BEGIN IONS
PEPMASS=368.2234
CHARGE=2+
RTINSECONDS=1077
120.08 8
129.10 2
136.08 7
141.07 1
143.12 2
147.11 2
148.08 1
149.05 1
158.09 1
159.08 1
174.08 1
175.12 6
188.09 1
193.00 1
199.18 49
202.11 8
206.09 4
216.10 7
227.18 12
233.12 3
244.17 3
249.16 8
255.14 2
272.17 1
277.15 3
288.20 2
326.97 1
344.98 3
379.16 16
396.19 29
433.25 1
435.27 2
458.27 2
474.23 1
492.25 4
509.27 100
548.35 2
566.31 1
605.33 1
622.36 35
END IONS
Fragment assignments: 120.08: F immonium, 129.10: y1-H2O+, 147.11: y1+, 199.18: a2+, 216.10: int. SGA, 227.18: b2+, 277.15: y2-NH3+, 492.25: y5-NH3+, 509.27: y5+, 605.33: y6-NH3+, 622.36: y6+
ID: LLSGAFK, more likely than not, 70%
Observed mass: 734.432 Da

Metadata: organism=Mus musculus. Sample details: material: bone marrow-derived macrophages; genotype: wild type; treatment: LPS plus ATP; dose: LPS 500 ng/mL, ATP 5 mM; extract: anti-ASC immunoprecipitation. The protease used was trypsin. Acquisition: HCD on Q Exactive HF.